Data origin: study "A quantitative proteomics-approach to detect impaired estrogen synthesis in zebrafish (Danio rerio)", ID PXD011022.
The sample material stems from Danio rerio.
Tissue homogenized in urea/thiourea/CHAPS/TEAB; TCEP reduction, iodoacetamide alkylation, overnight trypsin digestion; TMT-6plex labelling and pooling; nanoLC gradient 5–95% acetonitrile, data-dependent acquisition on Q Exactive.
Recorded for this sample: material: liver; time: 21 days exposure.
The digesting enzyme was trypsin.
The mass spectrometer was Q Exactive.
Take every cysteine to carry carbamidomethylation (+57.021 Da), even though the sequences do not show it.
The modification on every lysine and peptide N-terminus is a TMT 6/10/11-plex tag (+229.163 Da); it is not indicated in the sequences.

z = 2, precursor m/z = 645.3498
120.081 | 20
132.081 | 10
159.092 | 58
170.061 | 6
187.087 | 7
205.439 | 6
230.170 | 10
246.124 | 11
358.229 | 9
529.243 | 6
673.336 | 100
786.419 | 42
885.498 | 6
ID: QAEDIVSWL
Chance of being right: 95%
Mods: only the fixed ones
Molecular formula: C56[13C]4H93N12[15N]O18
Monoisotopic mass: 1288.6866 Da
Explained intensity: 78%
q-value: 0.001
From protein: Protein disulfide-isomerase (p4hb, A0A0R4IPV5)
Protein positions: 119-127
Species: Danio rerio
Neutral mass: 1288.685 Da
Stretches of unproven order: A2-D4, S7-L9
What each peak is: 358.229: b1, 673.336: b4, 786.419: b5, 885.498: b6, 159.092: immonium W, 230.170: tag ion